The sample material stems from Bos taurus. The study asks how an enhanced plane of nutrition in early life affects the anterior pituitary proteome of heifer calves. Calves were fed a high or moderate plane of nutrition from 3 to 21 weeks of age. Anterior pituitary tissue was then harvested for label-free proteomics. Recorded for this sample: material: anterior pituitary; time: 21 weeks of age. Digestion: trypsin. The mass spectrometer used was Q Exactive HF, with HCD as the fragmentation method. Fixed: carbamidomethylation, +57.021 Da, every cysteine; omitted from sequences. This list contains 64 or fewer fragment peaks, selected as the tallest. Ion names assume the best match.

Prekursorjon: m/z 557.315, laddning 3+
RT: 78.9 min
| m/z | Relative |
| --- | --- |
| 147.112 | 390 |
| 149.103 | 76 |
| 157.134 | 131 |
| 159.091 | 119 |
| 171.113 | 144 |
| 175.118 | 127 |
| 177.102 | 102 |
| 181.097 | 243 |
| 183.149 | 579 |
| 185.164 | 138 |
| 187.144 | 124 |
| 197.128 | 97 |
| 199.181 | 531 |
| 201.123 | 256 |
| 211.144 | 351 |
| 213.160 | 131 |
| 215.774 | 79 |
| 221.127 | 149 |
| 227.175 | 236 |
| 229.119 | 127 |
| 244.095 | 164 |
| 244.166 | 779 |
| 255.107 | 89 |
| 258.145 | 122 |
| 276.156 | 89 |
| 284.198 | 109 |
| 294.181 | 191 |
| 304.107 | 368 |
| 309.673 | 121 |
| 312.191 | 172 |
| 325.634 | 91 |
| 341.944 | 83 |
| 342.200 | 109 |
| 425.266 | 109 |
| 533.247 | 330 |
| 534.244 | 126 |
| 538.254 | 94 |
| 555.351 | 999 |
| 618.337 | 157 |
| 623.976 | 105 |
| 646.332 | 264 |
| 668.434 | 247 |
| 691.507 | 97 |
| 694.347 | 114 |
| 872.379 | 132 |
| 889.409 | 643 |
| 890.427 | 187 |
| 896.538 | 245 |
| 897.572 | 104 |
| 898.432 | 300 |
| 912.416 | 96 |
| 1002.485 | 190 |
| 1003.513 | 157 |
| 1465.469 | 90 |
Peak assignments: 147.112 y1, 244.166 y2, 555.351 y5, 668.434 y6, 896.538 y8, 533.247 b4, 646.332 b5, 889.409 b7, 872.379 b7-NH3, 618.337 a5, 294.181 int LPT-H2O, 312.191 int LPT, 342.200 int DLL
Proposed peptide: FRDNLQDLLPTLPK
Confidence: very high
Modifications: none
Elemental formula: C76H124N20O22
Monoisotopic mass: 1668.9199 Da
Explained intensity: 41%
Bond coverage: 8 of 13
Protein: SEC14-like 4 (S. cerevisiae) (SEC14L4, Q0P5D4)
Position in protein: 19-32
Species: Bos taurus
Neutral mass: 1668.923 Da
Order taken from the database: F1-N4, P10-L12